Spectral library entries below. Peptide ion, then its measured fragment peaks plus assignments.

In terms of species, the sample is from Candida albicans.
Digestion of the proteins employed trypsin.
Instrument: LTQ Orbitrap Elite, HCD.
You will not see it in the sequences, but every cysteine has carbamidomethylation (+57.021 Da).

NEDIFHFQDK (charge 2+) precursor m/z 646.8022
101.0719 59 imm. Q
102.0561 30 imm. E
110.0723 48 imm. H
120.0818 81 imm. F
129.0666 14
129.1033 86 y1-H2O
130.0872 36 y1-NH3
131.1188 80
136.0766 100
147.1137 63 y1
157.0981 25
169.1345 10
171.0777 12
173.1297 31
175.1205 18
181.0618 12
185.0566 10
185.0930 10
187.1461 18
192.1029 27
197.1297 10
199.0727 23
200.1408 10
201.1248 30
203.1033 11
208.0981 14
210.0890 21
214.1560 22
216.0994 48 a2
218.1510 37
225.1248 43
226.0837 18 b2-H2O
227.0666 12 b2-NH3
228.1367 13
230.0616 16
230.0785 14
231.1172 15
237.1237 31
240.1351 14
242.1513 94
244.0945 54 b2
245.0765 11
247.1086 15
248.1405 10
260.1410 13
260.1980 11
262.1421 20 y2
265.1201 17
276.1359 11
284.1614 10
285.1350 12
285.1606 59
288.1375 12
301.0976 18
328.2013 15
329.1819 21
342.0948 10 b3-NH3
346.2109 29
348.1564 19
358.1203 15
359.1221 50 b3
372.1907 12 y3-H2O
373.1746 14 y3-NH3
386.2426 58
388.2329 15
390.1987 12 y3
398.2469 19
432.2050 12 internal FHF
445.2806 37
488.1816 10
513.2603 12
528.2209 14 internal HFQD
531.2815 62
537.2706 36 y4
544.3510 13
557.2589 10
580.2938 21
601.3353 28
605.2579 11
673.3860 11
674.3271 33 y5
675.3154 10
676.3294 10
727.4078 16
730.3679 14
784.4253 38
786.4530 31
821.3949 35 y6
822.4083 15
831.4238 35
832.4083 16
884.4536 14
885.4380 11
897.5161 21
902.4628 69
904.4569 14
905.4792 12
934.4962 13 y7
990.5496 17
1049.5269 90 y8
Probability: 99%

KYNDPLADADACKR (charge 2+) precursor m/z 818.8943
101.0719 3
101.1085 4 a1
110.0724 4
120.0819 2
124.0644 4
124.1755 3
129.1031 49
130.0869 3
133.0441 3 imm. C(cam)
136.0766 12 imm. Y
147.1135 7
175.1202 20 y1
183.1509 4 internal PL-CO
211.1454 4 internal PL
223.1093 2
230.0787 2 internal ND
234.1463 3
244.0949 3
246.1829 3
247.1457 6
257.1263 2
264.1713 2 a2
273.1217 3
274.1575 5 b2-H2O
275.1386 2 b2-NH3
276.1695 5
282.1834 3 internal PLA
291.1838 3
292.1676 6 b2
303.2159 2 y2
307.1451 3
317.2201 7
323.1374 3
341.2223 3
344.1581 4
361.1888 5
374.2102 2
388.2013 4 b3-H2O
388.2577 3
389.1813 5 b3-NH3
390.1996 2
393.1426 6 internal YND
397.2116 3 internal DPLA
406.2112 8 b3
429.2146 2
449.2535 3
458.2110 3
463.1856 2
463.2508 2 y3
475.2325 3
476.2203 3
486.2040 3
487.1990 3
490.2643 3
491.2616 3
493.2428 2 a4
502.3017 4
503.2289 4 b4-H2O
504.2112 9 b4-NH3
521.2386 51 b4
534.2856 25 y4
541.2181 3
558.2388 4
558.7794 9 y10²⁺
576.2540 8
589.3386 4
607.2914 2 y11-H2O²⁺
616.2889 2 y11²⁺
619.3852 6
645.3351 2
649.3144 3 y5
657.3099 3
673.3196 5 y12²⁺
675.3213 5
720.3510 20 y6
731.3766 3 b6
754.8455 5 y13²⁺
766.3709 3
781.3989 2
800.3773 3
801.3950 4
802.4180 5 b7
803.4193 6
809.8943 4 prec-H2O²⁺
810.3821 8 prec-NH3²⁺
821.4243 100
835.3787 16 y7
906.4162 15 y8
917.4331 4 b8
1019.5053 6 y9
1098.5533 3 y10-H2O
1099.5388 4 y10-NH3
1103.5110 3 b10
1116.5540 80 y10
1119.5397 5
1204.6029 3
1231.5857 8 y11
1345.6230 11 y12
1462.6531 3
1508.6809 6 y13
Probability: 99%

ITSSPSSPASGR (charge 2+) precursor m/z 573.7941
101.0721 66
102.0558 18
110.0723 55
112.0880 11 imm. R-NH3
116.0719 10
129.0666 18
129.1031 40
130.0869 10
141.0666 10
142.1235 17
143.1190 7
146.0932 11
147.1134 16
157.0979 8
158.0930 20 y1-NH3
171.0773 10
173.1295 80
175.1199 74 y1
185.0929 14
187.1452 57 a2
189.0882 9
197.1302 21 b2-H2O
198.0883 12
201.1243 28
214.1564 8
215.1402 44 b2
226.0833 9
239.1160 10
240.0982 19
252.1091 9
254.1158 11
257.1258 14
258.1087 10
266.1512 11
284.1625 19 b3-H2O
326.1828 15
329.1826 11
333.1676 9
337.1151 7
343.2108 66
345.2269 20
347.1966 19
351.1791 7
362.1852 9
363.1822 8
379.6956 30 y8²⁺
402.2198 9
402.7141 7
414.2029 8 y9-H2O²⁺
423.2128 9 y9²⁺
442.2794 26
448.7121 7
453.1504 9
457.7329 12
458.2263 9
466.2499 17
466.7432 38
487.2664 33 y5
503.6699 9
510.6680 11
512.6771 53
523.6705 31
526.7424 22
527.2363 10
527.6815 53
531.8037 10
532.7399 18
537.2355 50
541.7441 37
544.7272 9
545.2216 7
552.7249 7
556.2095 10
556.3256 46
566.2272 12
566.3068 10
566.7993 14
594.2998 8
601.3423 9
636.3173 10
661.3283 18 y7
673.2823 12
693.3828 66
708.3427 13
720.3059 8
729.4014 11
758.3826 100 y8
804.4127 9
807.4006 11
821.4431 49
845.4172 20 y9
847.4061 8
847.8767 9
932.4521 92 y10
949.4999 27
950.4861 9
1021.4837 8
1032.3633 8
1033.5085 18 y11
1034.4907 13
Probability: 99%

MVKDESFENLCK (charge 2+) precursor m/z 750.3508
101.0719 6
101.1084 4 imm. K
102.0565 6 imm. E
104.0538 14 imm. M
110.0725 9
120.0816 7 imm. F
129.1032 100 y1-H2O
130.0873 14 y1-NH3
133.0440 8 imm. C(cam)
136.0763 22
147.1139 32 y1
148.0765 9
158.1019 11
162.0922 5
173.1303 5
175.1201 9
185.1656 5
187.1085 6
191.1188 5
197.1295 4
199.1097 6
200.1407 5
201.1246 5
203.1226 42 a2
212.1046 3
213.1610 4
215.1045 4
216.1352 4
219.1143 23
226.1199 7
227.1041 7
228.1356 10
228.1709 5
231.1173 6 b2
235.1456 5
244.1308 4
247.1093 10
249.1619 10
258.1461 5
260.1986 23
263.1407 12
269.1259 4
276.1574 5
277.1563 11
278.1562 7
289.1342 4 y2-H2O
294.1830 4
304.1322 5
307.1453 20 y2
321.1585 8
327.2039 8
328.1882 4
359.2674 8
362.2093 12
378.1686 7
391.2406 5
392.1843 61
420.2334 5 y3
423.2665 5
432.1904 3
459.7828 4
460.2564 4
463.2589 21
474.2949 9
491.2537 26
494.1681 3
515.2285 11
524.7957 4
533.2382 4
534.2742 9 y4
565.2025 5
604.3349 5
606.3741 7
614.2966 5
615.3409 25
626.7867 4 y10-NH3²⁺
635.2948 16 y10²⁺
663.3170 4 y5
684.8283 3 y11²⁺
723.2844 6
726.3762 7
734.3804 3
743.3953 3
752.4332 23
810.3849 5 y6
812.4144 4
820.4842 14
853.4352 3
854.4297 6
870.5453 4
871.4415 5
897.4109 10 y7
918.5594 11
970.5235 6
1026.4651 7 y8
1071.5730 7
1141.4871 18 y9
1158.6294 4
1269.5884 10 y10
1287.6653 4
Probability: 99%

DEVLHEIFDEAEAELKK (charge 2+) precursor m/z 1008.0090
101.0719 11
102.0561 19 imm. E
104.0543 8
110.0723 100 imm. H
120.0818 31 imm. F
129.0948 8
129.1033 71 y1-H2O
130.0872 11 y1-NH3
131.1186 6
136.0768 22
147.1136 30 y1
159.0925 14
173.1301 24
175.1199 18
185.0931 6
185.1659 7
187.0731 7
199.1823 7
201.0879 15 internal EA
201.1245 17 internal EV-CO
211.1452 8
215.1402 14 internal EI-CO
217.0831 13 a2
217.1341 12
227.1768 7
228.1348 8
229.1202 7 internal EV
239.1156 10 internal HE-CO
242.1873 10 internal LK
243.1351 12 internal EI
245.0783 52 b2
245.1302 17
249.0991 9 internal HE-H2O
251.1518 15 internal LH
261.0912 6
267.1112 27 internal HE
272.1625 8
275.2090 26 y2
314.1746 10
328.1168 6
332.1273 8
339.2056 6
344.1475 38 b3
380.1943 19 internal LHE
388.2940 16 y3
435.2736 7
452.2550 7
457.2309 8 b4
463.2683 18
566.2968 11 a5
574.2585 7
588.3724 9 y5
592.2249 7
592.3156 13
594.2872 23 b5
614.2865 8 b10²⁺
642.2889 7
649.8015 6 b11²⁺
677.3394 7
723.3344 40 b6
748.3656 8
769.8669 8
779.8936 28 y13²⁺
788.4464 11 y7
836.4236 28 b7
849.4329 7
885.9612 8 y15²⁺
897.4225 10
909.4066 6
917.4988 9 y8
950.4736 10 y16²⁺
962.5202 7
983.4810 14 b8
998.9929 11 prec-H2O²⁺
999.9852 13
1010.4973 20
1032.5098 8 y9
1093.5374 9
1098.5082 9 b9
1168.5291 6
1169.5389 7
1171.4966 9
1179.5883 25 y10
1206.6211 11
1215.5757 28
1224.5006 10
1280.5887 15 b11-H2O
1292.6741 22 y11
1294.6443 7
1298.5884 10 b11
1326.7330 8
1327.7290 8
1421.7012 18 y12
1422.7086 19 y12 13C
1427.6157 14 b12
1558.7640 20 y13
1627.6940 13 b14
1628.7318 6
1629.7301 8
2019.1508 6
Probability: 99%

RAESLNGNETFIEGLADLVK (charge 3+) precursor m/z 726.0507
101.0719 12
102.0560 23 imm. E
110.0722 9
115.0875 8
120.0818 100 imm. F
129.1033 20 y1-H2O
130.0873 16 y1-NH3
136.0766 28
141.1033 13
143.0824 8
143.1188 25
147.1138 19 y1
157.1349 10
159.0927 14
171.1140 60
173.1299 6
175.1202 17
183.1134 6
183.1507 6
185.1302 9
185.1661 13
187.1453 12
197.1299 9
201.0880 10
201.1248 15
211.1452 7
213.0880 6
213.1609 8
215.1404 29
219.1514 8
221.1294 8
228.1359 5
229.1196 13
233.1663 11
239.1765 10
242.1520 6 internal GLA
243.1352 14
244.0944 6
246.1823 8 y2
249.1260 9
249.1613 11
254.1515 12
256.1673 10
272.1573 9
284.1977 13
300.1548 12 internal IEG
343.1993 5
352.1905 10
357.1838 11
359.2678 8 y3
362.2065 10 internal TFI
385.2517 8
424.2574 6
430.2696 12
442.2699 10
444.2222 8 b4
449.2390 10
468.2131 10
474.2967 10 y4
483.2307 8
485.2538 14
486.2305 13 b9²⁺
519.2404 9
527.7528 7 b10-H2O²⁺
528.2471 7 b10-NH3²⁺
545.3367 11 y5
557.3093 14 b5
596.3073 21
599.3014 6
614.2971 10
658.3209 6 b12-NH3²⁺
671.3505 16 b6
675.3536 7
685.3350 36
715.4377 28 y7
728.3694 15 b7
789.4211 15
798.4222 28
824.4174 25 b8-H2O
842.4168 17 b8
844.4855 31 y8
899.4670 62
937.5090 8
943.4598 6 a9
957.5717 16 y9
971.4603 15 b9
1012.5569 14
1054.4961 18 b10-H2O
1066.5557 7
1069.5747 54
1072.5092 17 b10
1104.6362 9 y10
1105.6533 6
1152.6354 13
1153.6245 9
1170.6244 52
1191.5851 7 a11
1219.5773 14 b11
1283.6952 11
1284.7185 7
Probability: 99%